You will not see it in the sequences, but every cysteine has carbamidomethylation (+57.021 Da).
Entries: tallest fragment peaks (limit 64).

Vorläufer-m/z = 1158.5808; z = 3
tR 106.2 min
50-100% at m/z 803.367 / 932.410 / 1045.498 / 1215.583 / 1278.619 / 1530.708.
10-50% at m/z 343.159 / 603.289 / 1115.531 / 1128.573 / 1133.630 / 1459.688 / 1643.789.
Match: SGGTWKPSAGSVYPTLQLLADEGLIEAEEQNGR - probable, 90%
Elemental formula: C151H237N41O53 | Theoretical neutral mass: 3472.7110 Da | Precursor mass error: +2.7 ppm | Cleavages seen: 9 of 32 | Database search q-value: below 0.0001 | Stretches of unproven order: S1-Y13, P14-L18, D21-E22, G23-L24, A27-E28, E29-R33
Peak annotations: 603.289 [y_5]; 803.367 [y_7]; 932.410 [y_8]; 1045.498 [y_9]; 1215.583 [y_11]; 1278.619 [b_13]; 1459.688 [y_13]; 1530.708 [y_14]; 1643.789 [y_15]

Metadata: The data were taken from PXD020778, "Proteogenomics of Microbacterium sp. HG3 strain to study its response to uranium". In terms of species, the sample is from Microbacterium sp. Proteolysis was carried out with trypsin. The spectra were recorded on Q Exactive HF.